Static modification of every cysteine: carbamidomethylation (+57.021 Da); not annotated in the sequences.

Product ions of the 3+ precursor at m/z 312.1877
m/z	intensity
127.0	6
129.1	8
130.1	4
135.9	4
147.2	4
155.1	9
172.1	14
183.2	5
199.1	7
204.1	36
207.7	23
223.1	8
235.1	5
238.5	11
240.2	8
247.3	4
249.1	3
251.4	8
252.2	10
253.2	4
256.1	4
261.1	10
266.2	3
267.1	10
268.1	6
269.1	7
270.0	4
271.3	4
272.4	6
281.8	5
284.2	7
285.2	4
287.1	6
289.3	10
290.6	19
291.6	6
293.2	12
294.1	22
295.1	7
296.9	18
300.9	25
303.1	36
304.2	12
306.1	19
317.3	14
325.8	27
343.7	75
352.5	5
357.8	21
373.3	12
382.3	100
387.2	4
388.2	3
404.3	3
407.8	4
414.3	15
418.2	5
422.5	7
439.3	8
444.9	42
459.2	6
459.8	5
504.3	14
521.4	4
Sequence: VAVNHPLGK (confidence 99%)
Modified residues: none; Calculated mass: 933.5396 Da; Bonds covered: 4 of 8; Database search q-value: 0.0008; Species: Bacillus subtilis; Neutral mass: 933.541 Da
Matched peaks:
129.1  y1-H2O
147.2  y1
204.1  y2
207.7  y4^2
252.2  b3-H2O or b5-H2O^2
261.1  b5^2
317.3  y3
414.3  y4
521.4  b5

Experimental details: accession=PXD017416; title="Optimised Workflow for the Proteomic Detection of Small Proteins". The material is from Bacillus subtilis subsp. subtilis str. 168. Sample details: strain: 168 trp+; material: cells; extract: Lys-C digest; method: LTQ Orbitrap Elite, CID. Precursors were fragmented using CID. Expect fragment mass errors of up to 0.5 m/z.